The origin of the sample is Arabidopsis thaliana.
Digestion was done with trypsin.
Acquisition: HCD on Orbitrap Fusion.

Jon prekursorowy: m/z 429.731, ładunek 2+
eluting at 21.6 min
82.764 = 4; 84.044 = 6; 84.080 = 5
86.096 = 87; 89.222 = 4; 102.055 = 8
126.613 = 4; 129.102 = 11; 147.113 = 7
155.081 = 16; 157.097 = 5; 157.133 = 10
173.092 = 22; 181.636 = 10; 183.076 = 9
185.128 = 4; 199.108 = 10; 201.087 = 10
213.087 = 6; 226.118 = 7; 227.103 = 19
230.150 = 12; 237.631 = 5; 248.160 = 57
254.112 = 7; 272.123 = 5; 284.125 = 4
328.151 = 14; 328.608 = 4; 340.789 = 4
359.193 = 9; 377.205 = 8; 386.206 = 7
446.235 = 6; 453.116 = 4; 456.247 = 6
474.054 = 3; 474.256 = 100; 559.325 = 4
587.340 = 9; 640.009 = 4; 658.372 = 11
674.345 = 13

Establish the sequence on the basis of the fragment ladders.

At charge 2+, a precursor m/z of 429.731 gives a neutral mass of 857.447 Da.

y ladder, read from the C-terminal end, beginning with water plus a proton (19.018):
y1 147.113: +128.095 = K
y2 248.160: +101.047 = T
y3 377.205: +129.045 = E
y4 474.256: +97.051 = P
y5 587.340: +113.084 = L/I
y6 658.372: +71.032 = A
Delta mass, final y ion to intact peptide (MH+): 200.08 = a mass that would fit A + E

We read the b series from the N-terminus, starting from a proton (1.007):
b2 201.087: +200.080 = a mass that would fit A + E, or C + P
b3 272.123: +71.036 = A

Partial sequence: <gap 200.080>ALPETK. I and L are not distinguished.

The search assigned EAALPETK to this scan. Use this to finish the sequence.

EA accounts for the 200.080 gap (calc. 200.080).
The peptide's calculated mass is 857.449 Da.

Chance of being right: 99%
Labelled peaks:
84.044 immonium E-H2O
84.080 immonium K-NH3
86.096 immonium L/I
102.055 a1
129.102 y1-H2O
147.113 y1
157.133 int. AL-CO
173.092 a2
183.076 b2-H2O
185.128 int. AL
199.108 int. PE-CO
201.087 b2
227.103 int. PE
230.150 y2-H2O
237.631 y4++
248.160 y2
254.112 b3-H2O
272.123 b3
328.151 int. PET
359.193 y3-H2O
377.205 y3
456.247 y4-H2O
474.256 y4
587.340 y5
658.372 y6